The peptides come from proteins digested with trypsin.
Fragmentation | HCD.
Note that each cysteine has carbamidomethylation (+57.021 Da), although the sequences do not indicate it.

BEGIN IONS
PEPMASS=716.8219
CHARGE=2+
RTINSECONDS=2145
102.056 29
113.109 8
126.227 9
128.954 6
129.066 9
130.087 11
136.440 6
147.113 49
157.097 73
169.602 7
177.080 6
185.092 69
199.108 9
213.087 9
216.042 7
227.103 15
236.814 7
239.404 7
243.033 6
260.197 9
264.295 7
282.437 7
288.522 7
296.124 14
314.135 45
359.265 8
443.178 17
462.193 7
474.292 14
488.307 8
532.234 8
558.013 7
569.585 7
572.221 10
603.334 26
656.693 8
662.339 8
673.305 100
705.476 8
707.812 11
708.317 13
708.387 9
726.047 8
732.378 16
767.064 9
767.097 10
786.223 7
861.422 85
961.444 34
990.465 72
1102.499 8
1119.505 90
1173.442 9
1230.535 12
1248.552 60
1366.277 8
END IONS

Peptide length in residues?
It has 12 residues.

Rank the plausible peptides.
#1 SPEEEEEEDVLK: 99%

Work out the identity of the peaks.
102.056 immonium E; 130.087 y1-NH3; 147.113 y1; 157.097 a2; 185.092 b2; 199.108 int. PE-CO; 227.103 int. PE; 260.197 y2; 296.124 b3-H2O; 314.135 b3; 359.265 y3; 443.178 b4; 474.292 y4; 572.221 b5; 603.334 y5; 673.305 y11²⁺; 707.812 precursor-H2O²⁺; 708.317 precursor-H2O²⁺ 13C; 732.378 y6; 861.422 y7; 990.465 y8; 1119.505 y9; 1173.442 b10; 1230.535 y10-H2O; 1248.552 y10

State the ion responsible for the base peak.
m/z 673.305 is identified as y11²⁺, representing the last 11 residues (PEEEEEEDVLK), charge 2+.